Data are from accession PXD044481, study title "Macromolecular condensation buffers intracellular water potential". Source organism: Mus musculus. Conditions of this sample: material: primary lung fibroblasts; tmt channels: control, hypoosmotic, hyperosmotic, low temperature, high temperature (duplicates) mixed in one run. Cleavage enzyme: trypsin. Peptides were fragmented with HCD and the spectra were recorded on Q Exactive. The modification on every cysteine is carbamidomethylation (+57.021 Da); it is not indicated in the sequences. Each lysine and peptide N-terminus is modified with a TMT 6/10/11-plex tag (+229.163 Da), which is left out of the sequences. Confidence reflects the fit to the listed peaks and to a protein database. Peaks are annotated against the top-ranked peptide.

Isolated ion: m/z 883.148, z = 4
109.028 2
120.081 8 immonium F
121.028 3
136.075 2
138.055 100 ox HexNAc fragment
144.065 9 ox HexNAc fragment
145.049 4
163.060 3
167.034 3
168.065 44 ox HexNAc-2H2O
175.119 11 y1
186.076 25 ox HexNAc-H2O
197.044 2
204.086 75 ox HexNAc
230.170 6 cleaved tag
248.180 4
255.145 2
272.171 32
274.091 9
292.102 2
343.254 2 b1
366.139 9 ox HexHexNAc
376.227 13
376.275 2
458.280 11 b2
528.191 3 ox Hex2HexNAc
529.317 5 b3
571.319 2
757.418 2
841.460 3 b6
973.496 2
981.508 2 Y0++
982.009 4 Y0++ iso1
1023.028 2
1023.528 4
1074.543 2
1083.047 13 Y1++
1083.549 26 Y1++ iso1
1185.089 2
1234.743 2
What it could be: {"LDAPTNLQFVNETDR plus an N-glycan near 1566 Da; its composition is open, taking the precursor as the M+2 isotope peak": "very likely"}
Neutral mass: 3528.563 Da